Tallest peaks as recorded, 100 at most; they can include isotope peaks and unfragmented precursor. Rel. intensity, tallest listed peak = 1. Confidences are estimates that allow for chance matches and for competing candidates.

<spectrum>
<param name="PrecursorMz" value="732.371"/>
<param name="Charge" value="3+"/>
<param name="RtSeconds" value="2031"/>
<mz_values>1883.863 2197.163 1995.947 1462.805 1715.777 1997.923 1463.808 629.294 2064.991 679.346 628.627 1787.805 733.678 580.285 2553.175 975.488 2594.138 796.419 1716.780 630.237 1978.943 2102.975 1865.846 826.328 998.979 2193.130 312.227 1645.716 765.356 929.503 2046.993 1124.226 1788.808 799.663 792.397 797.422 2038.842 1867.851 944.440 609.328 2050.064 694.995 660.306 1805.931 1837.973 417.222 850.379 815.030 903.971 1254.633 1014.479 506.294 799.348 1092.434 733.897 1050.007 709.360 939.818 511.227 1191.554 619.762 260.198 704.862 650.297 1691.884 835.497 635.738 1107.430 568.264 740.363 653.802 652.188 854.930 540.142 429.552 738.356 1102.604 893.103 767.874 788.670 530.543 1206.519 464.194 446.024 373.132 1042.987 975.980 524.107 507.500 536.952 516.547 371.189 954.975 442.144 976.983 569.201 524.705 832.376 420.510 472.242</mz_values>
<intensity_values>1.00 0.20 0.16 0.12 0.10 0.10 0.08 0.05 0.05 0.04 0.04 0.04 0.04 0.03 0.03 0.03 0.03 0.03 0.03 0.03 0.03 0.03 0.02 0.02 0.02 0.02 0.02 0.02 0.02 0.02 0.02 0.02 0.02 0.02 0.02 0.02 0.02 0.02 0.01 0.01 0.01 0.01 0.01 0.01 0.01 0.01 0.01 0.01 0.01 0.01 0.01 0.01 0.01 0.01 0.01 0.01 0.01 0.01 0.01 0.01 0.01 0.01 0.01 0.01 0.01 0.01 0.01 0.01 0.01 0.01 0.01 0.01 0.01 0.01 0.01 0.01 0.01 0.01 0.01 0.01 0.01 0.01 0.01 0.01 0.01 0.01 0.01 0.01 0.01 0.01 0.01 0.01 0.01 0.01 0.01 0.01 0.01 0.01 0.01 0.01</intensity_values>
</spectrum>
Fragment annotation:
mz,ion
417.222,y4
580.285,y5 +Y
679.346,y6 +V
929.503,y8 +HI
1254.633,y11 +SHT
765.356,y13^2+ +C(cam)D
1715.777,y14 +W
1883.863,y16 +PA
628.627,y16^3+
998.979,y17^2+ +L
312.227,b3 +VVL
1865.846,y16-H2O
1978.943,y17-H2O
630.237,int PAWC(cam)D
1716.780,y14 13C
Ranked matches:
#1 VVLPAWC(cam)DSHTHIVYAGNR - 99%
Modifications: carbamidomethylation on C7; Formula: C98H147N29O27S; Theoretical neutral mass: 2194.0742 Da; Backbone bonds with an ion: 9 of 18; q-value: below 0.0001; Protein's organism: Flavobacterium johnsoniae; Neutral mass: 2194.091 Da; Order not shown by the fragments: P4-A5, C7-D8, S9-T11, H12-I13, A16-R19

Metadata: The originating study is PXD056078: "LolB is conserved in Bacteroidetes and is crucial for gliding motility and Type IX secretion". The sample was sourced from Flavobacterium johnsoniae. Protease for the digest: trypsin. The instrument used was timsTOF Pro.